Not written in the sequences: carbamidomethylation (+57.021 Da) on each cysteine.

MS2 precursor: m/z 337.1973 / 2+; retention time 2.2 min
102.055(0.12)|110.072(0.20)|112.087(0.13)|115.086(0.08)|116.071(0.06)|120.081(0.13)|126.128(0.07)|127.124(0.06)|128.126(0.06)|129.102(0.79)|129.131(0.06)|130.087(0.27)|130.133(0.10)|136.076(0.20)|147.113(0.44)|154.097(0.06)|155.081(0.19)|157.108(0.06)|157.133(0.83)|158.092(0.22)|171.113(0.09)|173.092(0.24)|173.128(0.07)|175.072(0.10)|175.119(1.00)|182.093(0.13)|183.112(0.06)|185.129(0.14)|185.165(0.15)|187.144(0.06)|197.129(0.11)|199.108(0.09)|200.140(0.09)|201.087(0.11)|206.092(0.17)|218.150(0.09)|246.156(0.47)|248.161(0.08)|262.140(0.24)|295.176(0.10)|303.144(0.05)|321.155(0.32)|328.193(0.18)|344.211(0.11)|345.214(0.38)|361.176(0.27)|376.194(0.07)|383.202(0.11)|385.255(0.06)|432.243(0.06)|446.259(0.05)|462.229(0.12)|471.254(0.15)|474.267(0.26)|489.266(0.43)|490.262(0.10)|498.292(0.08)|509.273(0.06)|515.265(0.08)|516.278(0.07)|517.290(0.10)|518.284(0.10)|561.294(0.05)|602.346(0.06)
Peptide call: ALGSPTK
Conf.: firm
Modified residues: none
Calculated monoisotopic mass: 672.3806 Da
Precursor error: -0.9 ppm
Bonds covered: 6 of 6
Taxon: Homo sapiens
Measured neutral mass: 672.380 Da
Residues the ladder does not order: none
Fragment assignments:
y1-H2O+	129.102
y1-NH3+	130.087
y1+	147.113
a2+	157.133
b2+	185.129
y2+	248.161
p-H2O++	328.193
y3+	345.214
y4+	432.243
y5-H2O+	471.254
y5+	489.266
b6-H2O+	509.273
y6+	602.346

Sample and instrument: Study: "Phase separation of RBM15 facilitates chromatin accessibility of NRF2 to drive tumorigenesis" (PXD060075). The sample was taken from Homo sapiens. Sample details: extract: immunoprecipitate, in-gel digest. Proteins were cut into peptides with trypsin. Instrument: Q Exactive, HCD.